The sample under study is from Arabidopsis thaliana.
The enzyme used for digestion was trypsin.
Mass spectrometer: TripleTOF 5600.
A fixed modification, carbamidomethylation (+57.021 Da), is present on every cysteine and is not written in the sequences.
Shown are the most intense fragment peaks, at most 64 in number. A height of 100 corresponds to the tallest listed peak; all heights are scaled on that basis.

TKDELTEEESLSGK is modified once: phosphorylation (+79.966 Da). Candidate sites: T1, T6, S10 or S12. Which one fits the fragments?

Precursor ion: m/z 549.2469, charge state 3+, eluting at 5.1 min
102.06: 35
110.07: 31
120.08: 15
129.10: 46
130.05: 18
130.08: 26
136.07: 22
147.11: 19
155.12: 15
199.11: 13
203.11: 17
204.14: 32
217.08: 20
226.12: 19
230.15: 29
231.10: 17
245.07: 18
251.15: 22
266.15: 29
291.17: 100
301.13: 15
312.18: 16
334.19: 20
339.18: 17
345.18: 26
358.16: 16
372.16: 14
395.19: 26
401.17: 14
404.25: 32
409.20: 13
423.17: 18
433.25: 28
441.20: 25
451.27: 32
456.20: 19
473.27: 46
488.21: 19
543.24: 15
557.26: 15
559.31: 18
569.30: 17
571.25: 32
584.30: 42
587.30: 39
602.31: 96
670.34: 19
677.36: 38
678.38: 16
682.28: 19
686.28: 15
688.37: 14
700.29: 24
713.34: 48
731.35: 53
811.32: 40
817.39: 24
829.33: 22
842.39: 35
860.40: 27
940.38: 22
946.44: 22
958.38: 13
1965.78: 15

A modification at S10 accounts for y3 at 291.17 and y4 at 404.25, whereas one at S12 does not. Take y5 at 571.25, b7 at 817.39 and b8 at 946.44: this evidence fits S10 and not T6. The ion evidence from b2 at 230.15, y5 at 571.25 and b5 at 587.30 matches a modified S10 and not a modification on T1. The modified site is S10, giving TKDELTEEES(ph)LSGK.

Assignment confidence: 0.98
Matched peaks: 102.06 -> immonium E; 130.08 -> y1-NH3; 147.11 -> y1; 204.14 -> y2; 230.15 -> b2; 291.17 -> y3; 345.18 -> b3; 404.25 -> y4; 409.20 -> b7++; 456.20 -> b4-H2O; 473.27 -> y5-H3PO4; 543.24 -> precursor-H2O+++; 559.31 -> a5; 569.30 -> b5-H2O; 571.25 -> y5; 587.30 -> b5; 602.31 -> y6-H3PO4; 670.34 -> b6-H2O; 682.28 -> y6-H2O; 700.29 -> y6; 731.35 -> y7-H3PO4; 811.32 -> y7-H2O; 817.39 -> b7; 829.33 -> y7; 860.40 -> y8-H3PO4; 940.38 -> y8-H2O; 946.44 -> b8; 958.38 -> y8